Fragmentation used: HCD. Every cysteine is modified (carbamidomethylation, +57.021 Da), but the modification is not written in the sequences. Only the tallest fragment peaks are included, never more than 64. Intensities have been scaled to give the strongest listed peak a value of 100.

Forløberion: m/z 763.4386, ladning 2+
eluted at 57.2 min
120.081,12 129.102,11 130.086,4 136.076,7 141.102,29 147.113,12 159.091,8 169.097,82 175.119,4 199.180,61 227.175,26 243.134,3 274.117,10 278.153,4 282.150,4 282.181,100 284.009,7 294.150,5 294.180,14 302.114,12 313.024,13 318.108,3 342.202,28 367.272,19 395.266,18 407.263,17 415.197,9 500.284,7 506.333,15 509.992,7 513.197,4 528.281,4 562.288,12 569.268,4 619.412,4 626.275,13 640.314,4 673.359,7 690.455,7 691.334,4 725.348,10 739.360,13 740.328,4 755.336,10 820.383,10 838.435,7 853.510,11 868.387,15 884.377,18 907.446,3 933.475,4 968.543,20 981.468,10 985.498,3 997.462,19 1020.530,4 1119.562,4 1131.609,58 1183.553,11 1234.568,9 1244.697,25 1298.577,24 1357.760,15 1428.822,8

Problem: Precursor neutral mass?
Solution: First m/z − 1.00728, then × 2: 1524.863 Da.

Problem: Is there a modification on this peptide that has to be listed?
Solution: No.

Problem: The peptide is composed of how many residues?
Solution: Residues: 13.

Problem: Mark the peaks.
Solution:
- 147.113: y1+ +K
- 294.180: y2+ +F
- 407.263: y3+ +L
- 506.333: y4+ +V
- 619.412: y5+ +I
- 690.455: y6+ +A
- 853.510: y7+ +Y
- 968.543: y8+ +D
- 1131.609: y9+ +Y
- 1244.697: y10+ +I
- 1357.760: y11+ +L
- 1428.822: y12+ +A
- 169.097: b2+ +PA
- 282.181: b3+ +L
- 395.266: b4+ +I
- 673.359: b6+ +YD
- 907.446: b8+ +YA
- 1020.530: b9+ +I
- 129.102: y1-H2O+
- 130.086: y1-NH3+
- 141.102: a2+
- 367.272: a4+
- 199.180: internal LI-CO
- 227.175: internal LI
- 513.197: internal YDYA
- 120.081: immonium F
- 136.076: immonium Y

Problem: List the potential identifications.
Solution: PALIYDYAIVLFK [0.99]

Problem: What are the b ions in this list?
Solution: b2, b3, b4, b6, b8 and b9.

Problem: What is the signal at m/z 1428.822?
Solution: m/z 1428.822 is labelled y12+, which refers to the last 12 residues (ALIYDYAIVLFK), charge 1+.

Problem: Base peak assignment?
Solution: m/z 282.181 corresponds to b3+, i.e. the first 3 residues (PAL), charge 1+.

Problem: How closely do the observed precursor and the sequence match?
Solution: Error +2.3 ppm vs. calculated m/z 763.4369.